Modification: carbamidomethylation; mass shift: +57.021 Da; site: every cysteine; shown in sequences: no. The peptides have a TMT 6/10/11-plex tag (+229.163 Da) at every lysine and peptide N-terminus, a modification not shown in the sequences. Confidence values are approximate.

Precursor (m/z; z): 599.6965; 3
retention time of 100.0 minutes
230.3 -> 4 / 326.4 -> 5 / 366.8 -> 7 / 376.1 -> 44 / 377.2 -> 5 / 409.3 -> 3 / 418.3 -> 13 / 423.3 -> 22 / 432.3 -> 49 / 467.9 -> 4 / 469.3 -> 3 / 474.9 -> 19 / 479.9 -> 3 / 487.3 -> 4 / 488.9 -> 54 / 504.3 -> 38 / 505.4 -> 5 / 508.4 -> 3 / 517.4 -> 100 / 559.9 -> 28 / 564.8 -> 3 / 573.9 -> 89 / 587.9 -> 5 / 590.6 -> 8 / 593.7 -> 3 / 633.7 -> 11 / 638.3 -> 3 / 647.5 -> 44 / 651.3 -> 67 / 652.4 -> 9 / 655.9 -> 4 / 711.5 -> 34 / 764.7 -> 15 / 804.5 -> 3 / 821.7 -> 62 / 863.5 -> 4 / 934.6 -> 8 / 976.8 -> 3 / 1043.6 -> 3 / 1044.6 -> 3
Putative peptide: PAAHGSLIGIFQK, confident
PTMs: only the fixed ones; Precursor mass error: -2.1 ppm; Intensity explained: 86%; Backbone bonds with an ion: 7 of 12; Source protein: Cobalamin synthesis protein P47K (PAPYR_6463, A0ABQ8UME8); Protein positions: 912-924; Measured neutral mass: 1796.068 Da; Order taken from the database: P1-A3, H4-L7
Fragment matches:
230.3 -> 4 ? / 326.4 -> 5 y3^2 / 366.8 -> 7 b6-H2O^2 / 376.1 -> 44 b6^2 or y1 / 377.2 -> 5 ? / 409.3 -> 3 ? / 418.3 -> 13 ? / 423.3 -> 22 b7-H2O^2 / 432.3 -> 49 b7^2 / 467.9 -> 4 y6^2 / 469.3 -> 3 b3 / 474.9 -> 19 ? / 479.9 -> 3 b8-H2O^2 / 487.3 -> 4 y2-NH3 / 488.9 -> 54 b8^2 / 504.3 -> 38 y2 / 505.4 -> 5 y2+i / 508.4 -> 3 b9-H2O^2 / 517.4 -> 100 b9^2 / 559.9 -> 28 ? / 564.8 -> 3 b10-H2O^2 / 573.9 -> 89 b10^2 / 587.9 -> 5 ? / 590.6 -> 8 ? / 593.7 -> 3 ? / 633.7 -> 11 ? / 638.3 -> 3 b11-H2O^2 / 647.5 -> 44 b11^2 / 651.3 -> 67 y3 / 652.4 -> 9 y3+i / 655.9 -> 4 y10-H2O^2 / 711.5 -> 34 b12^2 / 764.7 -> 15 y4 / 804.5 -> 3 y5-NH3 / 821.7 -> 62 y5 / 863.5 -> 4 b7 / 934.6 -> 8 y6 / 976.8 -> 3 ? / 1043.6 -> 3 ? / 1044.6 -> 3 ?

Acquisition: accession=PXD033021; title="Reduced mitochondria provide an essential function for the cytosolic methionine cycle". The sample originates from Paratrimastix pyriformis. Sample details: material: cells; tmt channels: differential centrifugation subcellular fractions (LOPIT). Cleavage enzyme: trypsin. The mass spectrometer used was Orbitrap Fusion, with CID as the fragmentation method. MS2 resolution: low (0.5 m/z tolerance).